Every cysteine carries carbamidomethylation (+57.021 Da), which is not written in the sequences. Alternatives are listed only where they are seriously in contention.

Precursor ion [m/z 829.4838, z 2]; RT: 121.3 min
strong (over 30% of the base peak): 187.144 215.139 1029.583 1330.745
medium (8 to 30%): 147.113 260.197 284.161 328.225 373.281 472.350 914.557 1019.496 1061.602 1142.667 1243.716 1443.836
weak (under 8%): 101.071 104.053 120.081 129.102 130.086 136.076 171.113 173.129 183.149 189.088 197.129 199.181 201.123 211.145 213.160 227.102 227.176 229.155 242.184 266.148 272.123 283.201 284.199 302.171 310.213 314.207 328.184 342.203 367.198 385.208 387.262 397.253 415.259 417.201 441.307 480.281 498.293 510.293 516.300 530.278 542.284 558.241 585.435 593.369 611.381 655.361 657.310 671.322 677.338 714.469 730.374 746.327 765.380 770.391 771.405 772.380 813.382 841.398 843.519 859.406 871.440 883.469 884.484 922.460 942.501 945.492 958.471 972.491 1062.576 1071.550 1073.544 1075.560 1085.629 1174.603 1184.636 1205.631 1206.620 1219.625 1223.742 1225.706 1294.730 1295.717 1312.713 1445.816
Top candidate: TLLSTLDAEEIVILK
Estimated probability: 99%
Also possible: none
Theoretical neutral mass: 1656.9550 Da
Precursor error: -1.1 ppm
Share of listed intensity explained: 70%
Backbone bonds with an ion: 12 of 14
Measured neutral mass: 1656.953 Da
Stretches of unproven order: T1-L2
Peaks accounted for:
- y(1)-H2O, 129.102
- y(1)-NH3, 130.086
- y(1), 147.113
- int. LS-CO, 173.129
- a(2), 187.144
- int. ST, 189.088
- b(2)-H2O, 197.129
- int. LL-CO, 199.181
- int. LS, 201.123
- int. IV, 213.160
- b(2), 215.139
- int. LL, 227.176
- y(2)-H2O, 242.184
- y(2), 260.197
- int. LST-H2O, 284.161
- int. LST, 302.171
- b(3)-H2O, 310.213
- int. LLS, 314.207
- b(3), 328.225
- int. EIV, 342.203
- y(3), 373.281
- a(4), 387.262
- b(4), 415.259
- int. STLD, 417.201
- y(4), 472.350
- b(5)-H2O, 498.293
- b(5), 516.300
- y(5), 585.435
- b(6)-H2O, 611.381
- y(7), 843.519
- y(8), 914.557
- y(9), 1029.583
- b(10), 1073.544
- y(10), 1142.667
- y(11)-H2O, 1225.706
- y(11), 1243.716
- y(12), 1330.745
- y(13), 1443.836

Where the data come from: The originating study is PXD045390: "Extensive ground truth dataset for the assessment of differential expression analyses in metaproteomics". Proteins were subjected to digestion with trypsin. Precursors were fragmented using HCD; instrument: Orbitrap Exploris 480.